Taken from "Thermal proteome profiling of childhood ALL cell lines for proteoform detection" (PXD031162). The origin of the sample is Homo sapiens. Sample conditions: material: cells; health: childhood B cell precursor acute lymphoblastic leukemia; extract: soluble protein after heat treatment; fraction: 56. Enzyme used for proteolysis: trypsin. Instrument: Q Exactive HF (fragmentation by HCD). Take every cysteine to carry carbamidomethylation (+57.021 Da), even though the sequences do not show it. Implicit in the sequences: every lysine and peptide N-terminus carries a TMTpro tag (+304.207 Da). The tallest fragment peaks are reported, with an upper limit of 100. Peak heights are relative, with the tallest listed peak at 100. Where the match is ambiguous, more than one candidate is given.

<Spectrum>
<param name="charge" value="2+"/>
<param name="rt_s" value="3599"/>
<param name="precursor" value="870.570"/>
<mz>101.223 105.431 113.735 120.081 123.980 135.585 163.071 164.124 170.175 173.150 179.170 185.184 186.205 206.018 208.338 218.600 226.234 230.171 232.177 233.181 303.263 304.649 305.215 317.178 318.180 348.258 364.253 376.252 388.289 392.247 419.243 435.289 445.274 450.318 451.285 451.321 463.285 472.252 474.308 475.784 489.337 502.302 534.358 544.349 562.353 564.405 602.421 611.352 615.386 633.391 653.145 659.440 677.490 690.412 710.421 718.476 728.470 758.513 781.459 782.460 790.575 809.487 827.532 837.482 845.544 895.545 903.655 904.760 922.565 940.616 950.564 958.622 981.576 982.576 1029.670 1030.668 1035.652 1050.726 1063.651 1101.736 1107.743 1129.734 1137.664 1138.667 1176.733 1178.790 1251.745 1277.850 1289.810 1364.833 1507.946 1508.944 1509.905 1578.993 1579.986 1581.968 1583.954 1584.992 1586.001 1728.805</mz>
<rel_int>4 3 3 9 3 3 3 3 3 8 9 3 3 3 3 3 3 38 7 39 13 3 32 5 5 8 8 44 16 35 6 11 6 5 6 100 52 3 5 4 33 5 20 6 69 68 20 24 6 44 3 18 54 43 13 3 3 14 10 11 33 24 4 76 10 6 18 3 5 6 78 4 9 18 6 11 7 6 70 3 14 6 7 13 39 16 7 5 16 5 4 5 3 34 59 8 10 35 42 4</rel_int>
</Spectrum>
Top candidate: SAVAGFLLLLK (99%)
Modifications: only the fixed ones
Calculated mass: 1739.1206 Da
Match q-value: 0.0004
Species: Homo sapiens
Measured neutral mass: 1739.125 Da
Fragment matches: 120.08 = imm(F), 305.22 = whole tag, 318.18 = int(GFL), 364.25 = a1, 392.25 = b1, 435.29 = a2, 445.27 = b2-H2O, 451.32 = y1, 463.29 = b2, 534.36 = a3, 562.35 = b3, 564.41 = y2, 615.39 = b4-H2O, 633.39 = b4, 677.49 = y3, 690.41 = b5, 790.58 = y4, 809.49 = a6, 837.48 = b6, 903.66 = y5, 922.57 = a7, 950.56 = b7, 1035.65 = a8, 1050.73 = y6, 1063.65 = b8, 1107.74 = y7, 1176.73 = b9, 1178.79 = y8, 1277.85 = y9, 1289.81 = b10